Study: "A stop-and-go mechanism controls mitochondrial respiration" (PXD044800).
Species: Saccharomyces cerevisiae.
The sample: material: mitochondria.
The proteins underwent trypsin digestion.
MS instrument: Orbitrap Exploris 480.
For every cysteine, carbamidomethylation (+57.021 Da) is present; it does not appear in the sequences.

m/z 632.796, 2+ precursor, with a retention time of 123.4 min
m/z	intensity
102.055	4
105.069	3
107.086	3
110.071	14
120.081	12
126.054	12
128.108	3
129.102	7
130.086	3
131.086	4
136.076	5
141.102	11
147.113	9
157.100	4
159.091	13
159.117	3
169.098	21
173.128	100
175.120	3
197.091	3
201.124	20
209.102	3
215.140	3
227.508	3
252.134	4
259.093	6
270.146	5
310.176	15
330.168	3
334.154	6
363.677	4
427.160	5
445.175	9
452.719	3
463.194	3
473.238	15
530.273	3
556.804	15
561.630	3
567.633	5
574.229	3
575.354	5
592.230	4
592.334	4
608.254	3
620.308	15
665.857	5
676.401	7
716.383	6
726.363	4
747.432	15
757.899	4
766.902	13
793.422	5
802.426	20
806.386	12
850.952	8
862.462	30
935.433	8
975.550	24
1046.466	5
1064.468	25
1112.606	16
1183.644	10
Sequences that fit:
#1 SIEEWFYYK, 99%
Modified residues: none
Elemental formula: C63H81N11O17
Monoisotopic mass: 1263.5812 Da
Share of listed intensity explained: 48%
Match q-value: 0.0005
From protein: MIOREX complex component 7 (MRX7, P53869)
Residues: 5-13
Taxon: Saccharomyces cerevisiae
Neutral mass: 1263.577 Da
Order taken from the database: S1-I2
Fragment matches:
a2	173.13
y7	1064.47
b2	201.12
y2	310.18
y3	473.24
y4	620.31
immonium W	159.09
immonium F	120.08
y5	806.39
y1	147.11
int. EEW	445.18
y6	935.43
y1-H2O	129.10
int. EE	259.09
int. WF	334.15
immonium Y	136.08
y7-H2O	1046.47
int. EEW-H2O	427.16
immonium E	102.06
b3	330.17
y1-NH3	130.09
int. EWF	463.19